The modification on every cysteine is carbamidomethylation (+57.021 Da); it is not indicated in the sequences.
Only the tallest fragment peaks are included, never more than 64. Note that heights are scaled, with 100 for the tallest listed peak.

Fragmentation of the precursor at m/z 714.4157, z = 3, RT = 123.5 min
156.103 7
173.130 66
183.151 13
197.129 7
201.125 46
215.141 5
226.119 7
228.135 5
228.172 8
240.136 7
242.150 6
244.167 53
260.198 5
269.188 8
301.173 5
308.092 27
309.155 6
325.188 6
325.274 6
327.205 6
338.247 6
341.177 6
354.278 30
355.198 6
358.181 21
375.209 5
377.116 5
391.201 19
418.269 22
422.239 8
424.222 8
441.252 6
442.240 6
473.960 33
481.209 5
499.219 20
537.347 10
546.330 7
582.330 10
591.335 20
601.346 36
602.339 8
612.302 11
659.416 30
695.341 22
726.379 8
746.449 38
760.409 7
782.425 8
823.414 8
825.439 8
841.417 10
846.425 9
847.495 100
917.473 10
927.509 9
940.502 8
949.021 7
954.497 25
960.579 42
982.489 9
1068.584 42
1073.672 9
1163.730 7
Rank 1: KVPGATGDLTQLLTSIQSAIK
Probability correct: 99%
Modifications: none
Calculated mass: 2140.2103 Da
Precursor error: +7.0 ppm
Source protein: Fructose-1,6-bisphosphatase isozyme 2 (IscW_ISCW005292, B7PLL4)
Residues: 23-43
Organism: Ixodes scapularis
Precursor neutral mass: 2140.225 Da
Order not shown by the fragments: K1-V2, P3-D8, L9-Q11, S18-A19, I20-K21
Peak annotations: y4-NH3++ = 201.125; PGA internal = 226.119; b2 = 228.172; y2 = 260.198; VPGA internal = 325.188; y4 = 418.269; PGATGD internal = 499.219; y5 = 546.330; b12-H2O++ = 582.330; b12++ = 591.335; y6 = 659.416; b8 = 726.379; y7 = 746.449; y8 = 847.495; y19-NH3++ = 949.021; y9 = 960.579; b11 = 1068.584; y10 = 1073.672

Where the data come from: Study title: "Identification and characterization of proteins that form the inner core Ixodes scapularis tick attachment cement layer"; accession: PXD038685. The study's record names Ixodes scapularis and Oryctolagus cuniculus. Recorded for this sample: extract: urea protein extract, trypsin digest. Digest: trypsin. Instrument: Q Exactive HF.